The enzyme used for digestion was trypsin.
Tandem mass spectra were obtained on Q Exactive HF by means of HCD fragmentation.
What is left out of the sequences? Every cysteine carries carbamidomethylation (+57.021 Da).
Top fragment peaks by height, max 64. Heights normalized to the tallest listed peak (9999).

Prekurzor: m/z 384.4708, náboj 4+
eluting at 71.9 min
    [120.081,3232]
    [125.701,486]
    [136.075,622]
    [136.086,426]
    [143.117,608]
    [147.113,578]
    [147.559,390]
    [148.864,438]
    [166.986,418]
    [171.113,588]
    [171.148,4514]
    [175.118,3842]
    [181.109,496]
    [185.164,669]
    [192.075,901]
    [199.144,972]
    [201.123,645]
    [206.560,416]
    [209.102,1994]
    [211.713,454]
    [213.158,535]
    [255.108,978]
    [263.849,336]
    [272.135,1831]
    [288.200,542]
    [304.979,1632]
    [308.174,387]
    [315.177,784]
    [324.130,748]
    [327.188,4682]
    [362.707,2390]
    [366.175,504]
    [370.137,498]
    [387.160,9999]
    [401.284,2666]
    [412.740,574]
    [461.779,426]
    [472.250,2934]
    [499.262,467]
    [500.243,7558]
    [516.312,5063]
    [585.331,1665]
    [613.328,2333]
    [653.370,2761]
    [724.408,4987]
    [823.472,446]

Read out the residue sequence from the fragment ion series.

The precursor ion at m/z 384.4708 carries charge 4+, so its neutral mass is 1533.854 Da.

y fragments, read from the C-terminus, starting with one water and one proton (19.018):
y1 175.118: +156.100 = R
y2 288.200: +113.082 = L/I
y3 401.284: +113.084 = L/I
y4 516.312: +115.028 = D
y5 653.370: +137.058 = H
y6 724.408: +71.038 = A
y7 823.472: +99.064 = V
Step from the final y ion to the whole peptide (MH+): 711.39 = a gap, left open

Starting from a proton (1.007), the b series reads from the N-terminus:
b2 272.135: +271.128 = a gap consistent with D + R
b3 387.160: +115.025 = D
b4 500.243: +113.083 = L/I
b5 613.328: +113.085 = L/I

Across the two ladders, b 613.328 to the complement of y 823.472: 99.07 = V

Together the steps give [271.128]DLLVVAHDLLR, with each open stretch written as its mass. L is written for L/I.

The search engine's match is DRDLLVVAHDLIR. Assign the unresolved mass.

271.128 = DR (calculated 271.128)
The whole peptide comes to 1533.863 Da, against 1533.854 measured.

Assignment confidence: high
Interpreted peaks: 387.160 -> b3 | 500.243 -> b4 | 516.312 -> y4 | 724.408 -> y6 | 327.188 -> y5 2+ | 171.148 -> VV-CO internal | 175.118 -> y1 | 472.250 -> a4 | 653.370 -> y5 | 401.284 -> y3 | 362.707 -> y6 2+ | 613.328 -> b5 | 209.102 -> AH internal | 272.135 -> b2 | 585.331 -> a5 | 255.108 -> b2-NH3 | 199.144 -> VV internal | 324.130 -> AHD internal | 185.164 -> LV-CO internal | 143.117 -> VA-CO internal | 171.113 -> VA internal | 288.200 -> y2 | 213.158 -> LV internal | 366.175 -> HDL internal | 370.137 -> b3-NH3 | 181.109 -> AH-CO internal | 823.472 -> y7 | 461.779 -> y8 2+